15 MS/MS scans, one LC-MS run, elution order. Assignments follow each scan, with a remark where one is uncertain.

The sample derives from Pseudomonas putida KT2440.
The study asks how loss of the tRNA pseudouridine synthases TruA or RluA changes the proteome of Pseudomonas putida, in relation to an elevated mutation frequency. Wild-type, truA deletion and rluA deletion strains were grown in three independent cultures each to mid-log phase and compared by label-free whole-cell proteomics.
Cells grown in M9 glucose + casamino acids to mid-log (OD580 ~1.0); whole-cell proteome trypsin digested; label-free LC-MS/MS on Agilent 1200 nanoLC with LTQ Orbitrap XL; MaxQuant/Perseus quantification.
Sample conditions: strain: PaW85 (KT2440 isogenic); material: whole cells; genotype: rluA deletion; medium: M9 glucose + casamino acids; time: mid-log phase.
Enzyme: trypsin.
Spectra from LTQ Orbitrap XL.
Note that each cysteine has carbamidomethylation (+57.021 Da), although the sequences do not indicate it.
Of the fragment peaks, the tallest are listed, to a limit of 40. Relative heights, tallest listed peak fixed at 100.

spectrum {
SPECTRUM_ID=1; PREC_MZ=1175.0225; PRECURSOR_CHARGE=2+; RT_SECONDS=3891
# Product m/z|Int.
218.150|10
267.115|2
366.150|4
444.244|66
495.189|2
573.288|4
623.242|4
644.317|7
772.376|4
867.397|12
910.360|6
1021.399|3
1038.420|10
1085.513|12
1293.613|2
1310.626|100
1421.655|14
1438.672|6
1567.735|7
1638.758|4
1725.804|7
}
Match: MYAEQSAEQPQGGAQQAEPEAK picked at isotope +1, 99%
Formula: C97H150N28O38S
Matched intensity: 96%
Bonds covered: 13 of 21
Source protein: Chaperone protein DnaK (dnaK, Q88DU2)
Fragment annotation: 218.150 = y2; 267.115 = a2; 366.150 = b3; 444.244 = y4; 495.189 = b4; 573.288 = y5; 623.242 = b5; 644.317 = y6; 772.376 = y7; 910.360 = b8; 1021.399 = b9-NH3; 1038.420 = b9; 1085.513 = y11; 1293.613 = y13-NH3; 1310.626 = y13; 1421.655 = y14-NH3; 1438.672 = y14; 1567.735 = y15; 1638.758 = y16; 1725.804 = y17

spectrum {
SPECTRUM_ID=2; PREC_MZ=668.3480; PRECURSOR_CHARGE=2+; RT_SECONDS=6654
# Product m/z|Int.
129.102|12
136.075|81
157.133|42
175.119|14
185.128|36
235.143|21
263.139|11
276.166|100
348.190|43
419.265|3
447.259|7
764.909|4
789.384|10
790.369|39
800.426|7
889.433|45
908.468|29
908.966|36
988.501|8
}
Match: LAYVVGDNIN(deam)TR, 90%; alternatively LAYVVGDN(deam)INTR, 10%
Formula: C58H94N16O20
Precursor error: -1.2 ppm
Matched intensity: 82%
Bonds covered: 6 of 11
Source protein: Outer-membrane porin D (oprQ, Q88R66)
Fragment annotation for the leading candidate: 136.075 = imm Y; 157.133 = a2; 175.119 = y1; 185.128 = b2; 235.143 = int(YV-CO); 263.139 = int(YV); 276.166 = y2; 348.190 = b3; 419.265 = a4; 447.259 = b4; 790.369 = y7; 889.433 = y8; 988.501 = y9

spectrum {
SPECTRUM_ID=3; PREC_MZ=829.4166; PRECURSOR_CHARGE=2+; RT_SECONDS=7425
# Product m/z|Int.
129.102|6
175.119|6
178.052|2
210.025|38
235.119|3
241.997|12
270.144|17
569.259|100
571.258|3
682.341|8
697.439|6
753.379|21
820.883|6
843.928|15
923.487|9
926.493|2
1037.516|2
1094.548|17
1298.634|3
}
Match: LGSTGFGNGIAIPHCR picked at isotope +1, 99%
Formula: C71H113N23O21S
Matched intensity: 61%
Bonds covered: 8 of 15
Fragment annotation: 175.119 = y1; 235.119 = int(PH); 569.259 = y4; 682.341 = y5; 753.379 = y6; 923.487 = y8; 1037.516 = y9; 1094.548 = y10; 1298.634 = y12

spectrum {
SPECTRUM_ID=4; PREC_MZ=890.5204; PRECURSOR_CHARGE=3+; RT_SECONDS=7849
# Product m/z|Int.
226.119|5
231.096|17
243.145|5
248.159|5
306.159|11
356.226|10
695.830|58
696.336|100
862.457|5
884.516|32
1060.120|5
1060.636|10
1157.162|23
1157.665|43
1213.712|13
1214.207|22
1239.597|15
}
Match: NKLGHAVILLGSEHEGKVVLVAGVTK picked at isotope +1, 60%
Fragment annotation: 226.119 = b2-NH3; 243.145 = b2; 248.159 = y2; 356.226 = b3; 884.516 = p-NH3(3+); 1060.120 = y21(2+); 1157.162 = y23(2+); 1157.665 = y23(2+) M+1; 1213.712 = y24(2+); 1214.207 = y24(2+) M+1

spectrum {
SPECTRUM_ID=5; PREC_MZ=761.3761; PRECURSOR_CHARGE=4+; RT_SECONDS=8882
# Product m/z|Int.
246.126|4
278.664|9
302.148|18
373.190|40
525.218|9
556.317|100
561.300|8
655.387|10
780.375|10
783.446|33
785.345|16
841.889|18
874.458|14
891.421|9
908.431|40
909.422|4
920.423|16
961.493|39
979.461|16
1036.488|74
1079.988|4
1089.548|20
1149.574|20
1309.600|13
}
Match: VEDKLGQHASDTCQIVFDN(deam)VQVPVANR picked at isotope +2, 80%; alternatively VEDKLGQHASDTCQIVFDNVQVPVANR picked at isotope +3, 10%
Source protein: 3-sulfinopropanoyl-CoA desulfinase (acd, Q88KS3)
Fragment annotation for the leading candidate: 278.664 = y5(2+); 556.317 = y5; 655.387 = y6; 783.446 = y7; 785.345 = b14(2+); 841.889 = b15(2+); 891.421 = b16(2+); 979.461 = y17-H2O(2+); 1079.988 = b19(2+)

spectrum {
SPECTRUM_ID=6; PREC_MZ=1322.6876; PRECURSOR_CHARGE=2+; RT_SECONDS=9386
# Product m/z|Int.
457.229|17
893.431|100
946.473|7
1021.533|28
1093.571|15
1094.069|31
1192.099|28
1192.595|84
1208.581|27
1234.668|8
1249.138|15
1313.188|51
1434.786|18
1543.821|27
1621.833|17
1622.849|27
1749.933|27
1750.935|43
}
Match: VELDVKFDFDKSVVKPNSYGDIK picked at isotope +2, 90%
Formula: C121H188N28O38
Matched intensity: 86%
Bonds covered: 7 of 22
Source protein: Outer membrane porin F (oprF, Q88L46)
Fragment annotation: 457.229 = b4; 893.431 = y8; 946.473 = b8; 1021.533 = y9; 1093.571 = b9; 1192.099 = b21(2+); 1192.595 = b21(2+) M+1; 1208.581 = b10; 1313.188 = p-NH3(2+); 1434.786 = y13; 1621.833 = b14; 1622.849 = b14 M+1; 1749.933 = b15; 1750.935 = b15 M+1

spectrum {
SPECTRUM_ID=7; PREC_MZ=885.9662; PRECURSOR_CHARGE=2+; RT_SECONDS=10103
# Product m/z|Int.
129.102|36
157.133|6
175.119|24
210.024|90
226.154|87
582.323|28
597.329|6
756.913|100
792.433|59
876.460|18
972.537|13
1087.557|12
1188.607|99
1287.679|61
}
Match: ADAPKVTDEELAELIR picked at isotope +1, 90%
Formula: C76H128N20O28
Matched intensity: 78%
Bonds covered: 7 of 15
Source protein: Pterin-4-alpha-carbinolamine dehydratase (phhB, Q88EH2)
Fragment annotation: 175.119 = y1; 226.154 = int(PK); 582.323 = b6; 756.913 = y13(2+); 792.433 = y14(2+); 876.460 = p-H2O(2+); 972.537 = y8; 1087.557 = y9; 1188.607 = y10; 1287.679 = y11

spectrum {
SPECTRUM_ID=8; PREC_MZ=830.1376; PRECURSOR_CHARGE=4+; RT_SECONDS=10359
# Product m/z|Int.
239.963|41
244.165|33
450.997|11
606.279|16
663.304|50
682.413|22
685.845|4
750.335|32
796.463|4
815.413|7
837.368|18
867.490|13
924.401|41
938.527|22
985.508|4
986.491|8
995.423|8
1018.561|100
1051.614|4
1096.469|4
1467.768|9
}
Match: HKDWIEVLGYEYGATQATSATASSSGGASSER picked at isotope +1, 90%
Formula: C141H214N40O53
Matched intensity: 38%
Bonds covered: 8 of 31
Source protein: Type VI secretion system effector, Hcp1 family (PP_3089, Q88IB0)
Fragment annotation: 606.279 = y6; 663.304 = y7; 685.845 = b11(2+); 750.335 = y8; 837.368 = y9; 924.401 = y10; 995.423 = y11; 1096.469 = y12

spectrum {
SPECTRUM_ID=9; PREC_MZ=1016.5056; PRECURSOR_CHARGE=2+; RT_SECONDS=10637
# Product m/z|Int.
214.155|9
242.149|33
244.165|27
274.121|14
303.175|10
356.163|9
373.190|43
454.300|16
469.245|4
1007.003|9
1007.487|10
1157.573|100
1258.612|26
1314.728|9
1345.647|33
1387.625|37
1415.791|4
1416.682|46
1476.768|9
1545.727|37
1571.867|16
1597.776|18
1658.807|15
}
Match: QLMIEASTPLCQLQDAGR picked at isotope +1, 90%
Formula: C84H143N25O29S2
Matched intensity: 75%
Bonds covered: 8 of 17
Source protein: Urea amidolyase-related protein (PP_4575, Q88E91)
Fragment annotation: 214.155 = a2; 242.149 = b2; 274.121 = int(LC); 303.175 = y3; 356.163 = b3-NH3; 373.190 = b3; 469.245 = b4-NH3; 1007.003 = p-H2O(2+); 1007.487 = p-NH3(2+); 1157.573 = y10; 1258.612 = y11; 1345.647 = y12; 1416.682 = y13; 1545.727 = y14; 1658.807 = y15

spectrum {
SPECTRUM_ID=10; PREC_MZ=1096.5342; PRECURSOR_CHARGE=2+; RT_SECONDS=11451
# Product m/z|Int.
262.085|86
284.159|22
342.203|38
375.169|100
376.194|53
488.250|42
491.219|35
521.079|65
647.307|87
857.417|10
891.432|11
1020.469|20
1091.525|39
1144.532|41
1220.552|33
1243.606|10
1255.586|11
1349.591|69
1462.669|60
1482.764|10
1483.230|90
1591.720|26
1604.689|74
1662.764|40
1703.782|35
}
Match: LTVGSAAELEEAEMLGVDGSGR picked at isotope +1, 99%
Formula: C90H151N25O36S
Matched intensity: 43%
Bonds covered: 11 of 21
Source protein: Glucans biosynthesis glucosyltransferase H (opgH, Q88D04)
Fragment annotation: 376.194 = y4; 491.219 = y5; 647.307 = y7; 891.432 = y9; 1020.469 = y10; 1091.525 = y11; 1220.552 = y12; 1349.591 = y13; 1462.669 = y14; 1591.720 = y15; 1662.764 = y16

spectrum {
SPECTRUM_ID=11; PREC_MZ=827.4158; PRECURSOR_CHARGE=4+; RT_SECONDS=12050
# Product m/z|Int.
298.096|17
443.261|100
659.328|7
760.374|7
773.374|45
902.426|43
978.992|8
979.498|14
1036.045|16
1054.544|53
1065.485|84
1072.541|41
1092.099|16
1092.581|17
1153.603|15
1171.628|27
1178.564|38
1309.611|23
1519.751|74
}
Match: DVSKVVIDESVIEGTSQPLMIYENSEPQAK picked at isotope +1, 90%
Formula: C143H233N35O52S
Matched intensity: 86%
Bonds covered: 10 of 29
Source protein: ATP-dependent Clp protease ATP-binding subunit ClpX (clpX, Q88KI9)
Fragment annotation: 443.261 = y4; 659.328 = y6; 760.374 = y13(2+); 773.374 = y7; 902.426 = y8; 1054.544 = b10-H2O; 1065.485 = y9; 1072.541 = b10; 1153.603 = b11-H2O; 1171.628 = b11; 1178.564 = y10; 1309.611 = y11; 1519.751 = y13

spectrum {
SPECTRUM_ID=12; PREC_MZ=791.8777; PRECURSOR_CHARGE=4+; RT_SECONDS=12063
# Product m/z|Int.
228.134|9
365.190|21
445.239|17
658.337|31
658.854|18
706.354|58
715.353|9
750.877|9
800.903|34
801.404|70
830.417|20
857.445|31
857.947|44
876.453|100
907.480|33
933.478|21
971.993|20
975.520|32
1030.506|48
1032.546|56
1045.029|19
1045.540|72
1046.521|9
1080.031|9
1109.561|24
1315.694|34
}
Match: AGVEAQYNIDQGDTEWAPSVGVGLNFGGSPK picked at isotope +1, 55%
Fragment annotation: 228.134 = b3; 445.239 = y5; 706.354 = y7; 876.453 = y9; 975.520 = y10; 1032.546 = y11; 1315.694 = y14

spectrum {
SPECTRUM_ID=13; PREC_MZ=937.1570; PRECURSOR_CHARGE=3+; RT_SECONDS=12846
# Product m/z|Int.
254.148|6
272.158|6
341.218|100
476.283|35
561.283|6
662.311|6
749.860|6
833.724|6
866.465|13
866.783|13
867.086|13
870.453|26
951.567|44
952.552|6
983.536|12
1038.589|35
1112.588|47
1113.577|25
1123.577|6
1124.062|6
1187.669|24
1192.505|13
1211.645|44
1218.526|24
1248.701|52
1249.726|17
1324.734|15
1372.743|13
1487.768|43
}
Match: SLAMDSEHLYAIAASPISPPAVIAIDR picked at isotope +1, 30%; alternatively SLAMDSEHLYAIAASPISPPAVIALDR picked at isotope +1, 30%
Fragment annotation for the leading candidate: 254.148 = b3-H2O; 272.158 = b3; 476.283 = y9(2+); 951.567 = y9; 1038.589 = y10; 1218.526 = b11; 1248.701 = y12

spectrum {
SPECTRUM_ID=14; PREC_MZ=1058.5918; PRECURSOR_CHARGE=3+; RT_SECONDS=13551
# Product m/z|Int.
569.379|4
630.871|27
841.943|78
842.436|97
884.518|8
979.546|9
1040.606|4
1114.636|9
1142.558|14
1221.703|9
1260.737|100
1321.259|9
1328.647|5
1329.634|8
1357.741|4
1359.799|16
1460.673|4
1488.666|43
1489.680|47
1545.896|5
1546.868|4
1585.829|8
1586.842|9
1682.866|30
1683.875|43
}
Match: LYQQAQTLIQQQALWVPLAHPTAATLLR picked at isotope +1, 35%; alternatively LYQQAQTLIQQ(deam)QALWVPLAHPTAATLLR, 5%; alternatively LYQQAQTLIQQQ(deam)ALWVPLAHPTAATLLR, 5%; alternatively LYQQAQTLIQ(deam)QQALWVPLAHPTAATLLR, 5%
Fragment annotation for the leading candidate: 630.871 = y12(2+); 1260.737 = y12; 1359.799 = y13; 1545.896 = y14

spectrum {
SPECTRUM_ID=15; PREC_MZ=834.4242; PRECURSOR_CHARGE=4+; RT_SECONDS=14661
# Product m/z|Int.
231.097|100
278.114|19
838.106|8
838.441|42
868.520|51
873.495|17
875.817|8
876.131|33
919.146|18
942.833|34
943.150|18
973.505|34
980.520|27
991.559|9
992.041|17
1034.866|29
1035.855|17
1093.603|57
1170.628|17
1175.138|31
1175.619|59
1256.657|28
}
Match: TEYNAELYYGFHVTNWLTVRPNLQYIK picked at isotope +2, 85%
Formula: C157H226N38O43
Matched intensity: 56%
Bonds covered: 8 of 26
Source protein: Carbohydrate-selective porin (oprB-I, Q88P34)
Fragment annotation: 231.097 = b2; 278.114 = int(YN); 838.106 = y20(3+); 838.441 = y20(3+) M+1; 873.495 = y14(2+); 875.817 = y21(3+); 980.520 = y24(3+); 991.559 = y16(2+); 1034.866 = y25(3+); 1093.603 = y18(2+); 1175.138 = y19(2+); 1256.657 = y20(2+)